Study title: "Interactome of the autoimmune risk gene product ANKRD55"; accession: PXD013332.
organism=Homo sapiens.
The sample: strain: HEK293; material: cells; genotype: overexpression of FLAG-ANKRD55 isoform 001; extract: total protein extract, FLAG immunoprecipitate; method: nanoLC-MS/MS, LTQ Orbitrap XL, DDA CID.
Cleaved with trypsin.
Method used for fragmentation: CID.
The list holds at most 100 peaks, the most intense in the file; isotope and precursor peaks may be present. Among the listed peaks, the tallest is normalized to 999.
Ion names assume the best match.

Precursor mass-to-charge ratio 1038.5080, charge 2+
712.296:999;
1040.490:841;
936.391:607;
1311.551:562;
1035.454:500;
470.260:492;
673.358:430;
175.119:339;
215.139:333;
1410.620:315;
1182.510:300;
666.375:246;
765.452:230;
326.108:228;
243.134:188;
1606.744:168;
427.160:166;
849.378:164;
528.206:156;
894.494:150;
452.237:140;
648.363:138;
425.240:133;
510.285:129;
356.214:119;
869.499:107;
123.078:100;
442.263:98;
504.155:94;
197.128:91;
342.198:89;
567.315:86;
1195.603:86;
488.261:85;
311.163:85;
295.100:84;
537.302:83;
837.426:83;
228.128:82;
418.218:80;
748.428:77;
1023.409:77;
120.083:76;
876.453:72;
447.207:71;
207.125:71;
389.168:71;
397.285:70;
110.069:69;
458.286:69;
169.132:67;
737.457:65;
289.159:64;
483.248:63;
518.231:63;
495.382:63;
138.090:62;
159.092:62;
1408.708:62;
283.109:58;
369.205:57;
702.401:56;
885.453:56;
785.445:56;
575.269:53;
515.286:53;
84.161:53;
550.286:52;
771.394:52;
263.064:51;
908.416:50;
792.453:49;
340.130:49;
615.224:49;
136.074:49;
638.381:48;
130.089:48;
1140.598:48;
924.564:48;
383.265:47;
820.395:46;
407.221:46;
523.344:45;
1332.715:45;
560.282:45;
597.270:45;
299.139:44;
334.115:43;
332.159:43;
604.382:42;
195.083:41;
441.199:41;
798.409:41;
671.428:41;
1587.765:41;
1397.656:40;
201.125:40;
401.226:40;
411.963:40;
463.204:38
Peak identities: 110.07 imm. H, 120.08 imm. F, 169.13 internal PV-CO, 175.12 y1, 197.13 internal PV, 215.14 a2, 243.13 b2, 326.11 y2, 356.21 b3, 425.24 internal PVVE, 427.16 y3, 442.26 a4, 470.26 b4, 518.23 y9++, 528.21 y4, 550.29 b5-NH3, 567.32 b5, 648.36 b6-H2O, 666.38 b6, 712.30 y6, 737.46 a7, 748.43 b7-NH3, 765.45 b7, 894.49 b8, 936.39 y8, 1035.45 y9, 1182.51 y10, 1311.55 y11, 1410.62 y12, 1606.74 y14
Rank 1: ELLNPVVEFVSHPSTTC(triox)R, probability 0.90
PTMs: trioxidation on C17
Precursor error: +1.0 ppm
Share of listed intensity explained: 56%
Bonds covered: 14 of 17
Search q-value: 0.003
Protein match: DNA-dependent protein kinase catalytic subunit (PRKDC, P78527)
Residues: 2453-2470
Taxon: Homo sapiens